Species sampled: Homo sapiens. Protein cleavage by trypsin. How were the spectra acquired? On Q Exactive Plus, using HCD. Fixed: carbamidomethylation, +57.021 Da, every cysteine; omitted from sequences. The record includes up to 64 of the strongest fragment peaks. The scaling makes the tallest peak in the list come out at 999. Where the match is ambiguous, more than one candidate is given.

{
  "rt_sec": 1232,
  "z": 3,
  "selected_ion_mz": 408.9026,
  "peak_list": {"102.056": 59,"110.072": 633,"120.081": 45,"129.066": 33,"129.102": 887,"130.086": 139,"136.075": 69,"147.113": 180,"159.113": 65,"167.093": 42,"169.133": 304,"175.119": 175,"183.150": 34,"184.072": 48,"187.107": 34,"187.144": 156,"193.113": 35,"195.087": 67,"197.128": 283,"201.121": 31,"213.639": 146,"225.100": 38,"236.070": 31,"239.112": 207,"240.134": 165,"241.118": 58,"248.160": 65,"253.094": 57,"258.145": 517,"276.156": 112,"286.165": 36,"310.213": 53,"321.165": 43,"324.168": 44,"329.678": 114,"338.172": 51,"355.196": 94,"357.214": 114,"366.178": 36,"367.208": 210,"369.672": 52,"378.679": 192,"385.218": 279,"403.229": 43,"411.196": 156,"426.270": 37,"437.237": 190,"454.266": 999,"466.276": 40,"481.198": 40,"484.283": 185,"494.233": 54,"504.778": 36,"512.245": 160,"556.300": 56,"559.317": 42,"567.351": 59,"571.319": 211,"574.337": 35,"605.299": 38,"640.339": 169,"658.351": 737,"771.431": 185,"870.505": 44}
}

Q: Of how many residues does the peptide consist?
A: It contains 11 residues.

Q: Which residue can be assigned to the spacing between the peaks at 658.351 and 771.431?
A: A gap of 113.080 fits leucine or isoleucine (L/I), residue mass 113.084.

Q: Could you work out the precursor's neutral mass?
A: The expression (m/z − 1.00728) × 3 evaluates to 1223.686 Da.

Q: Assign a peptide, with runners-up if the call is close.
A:
#1 KEPVISSVHTK 0.99

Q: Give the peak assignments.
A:
ion	m/z
b4	454.27
y1-H2O	129.10
y6	658.35
imm. H	110.07
b2	258.15
PV-CO internal	169.13
PV internal	197.13
y3	385.22
y5	571.32
y3-H2O	367.21
HT internal	239.11
b4-NH3	437.24
y4	484.28
y7	771.43
y1	147.11
y6-H2O	640.34
b2-H2O	240.13
SSVH internal	411.20
y1-NH3	130.09
y6++	329.68
b3	355.20
SV-CO internal	159.11
y2	248.16
imm. E	102.06
b5	567.35
b2-NH3	241.12
PVI internal	310.21
b3-NH3	338.17
y8	870.51
SVH internal	324.17
p-NH3+++	403.23
y6-NH3++	321.17
y4-H2O	466.28
a4	426.27
y5++	286.17
y3++	193.11
SV internal	187.11
IS internal	201.12